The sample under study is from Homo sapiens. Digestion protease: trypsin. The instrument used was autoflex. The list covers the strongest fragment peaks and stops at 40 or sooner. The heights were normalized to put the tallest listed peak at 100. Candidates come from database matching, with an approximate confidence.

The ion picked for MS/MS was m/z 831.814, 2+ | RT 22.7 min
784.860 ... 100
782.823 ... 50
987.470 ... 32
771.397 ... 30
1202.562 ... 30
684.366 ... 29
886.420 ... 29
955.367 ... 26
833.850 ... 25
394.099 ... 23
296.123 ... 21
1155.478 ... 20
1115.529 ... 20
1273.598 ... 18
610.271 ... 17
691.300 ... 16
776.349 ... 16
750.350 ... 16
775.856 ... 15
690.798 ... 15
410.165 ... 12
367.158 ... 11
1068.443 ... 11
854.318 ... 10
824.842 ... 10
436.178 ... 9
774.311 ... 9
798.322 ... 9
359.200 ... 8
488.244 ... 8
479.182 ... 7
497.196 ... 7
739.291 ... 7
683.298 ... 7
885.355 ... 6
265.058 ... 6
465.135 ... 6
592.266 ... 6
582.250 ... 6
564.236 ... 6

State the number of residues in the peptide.
Peptide length = 14 residues.

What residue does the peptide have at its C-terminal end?
The residue is lysine (K).

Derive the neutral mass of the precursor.
Evaluating 2 × (m/z − 1.00728) gives 1661.613 Da.

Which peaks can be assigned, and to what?
b4-H3PO4+ 410.165 | b5-H3PO4+ 497.196 | b6-H3PO4+ 610.271 | y12++ 690.798 | y12++ M+1 691.300 | y6+ 739.291 | y13++ 774.311 | precursor-H3PO4++ 782.823 | y7+ 854.318 | y8+ 955.367 | y9+ 1068.443 | y10+ 1155.478

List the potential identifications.
  DS(+79.97)PQSLTDESC(+57.02)SEK - 0.99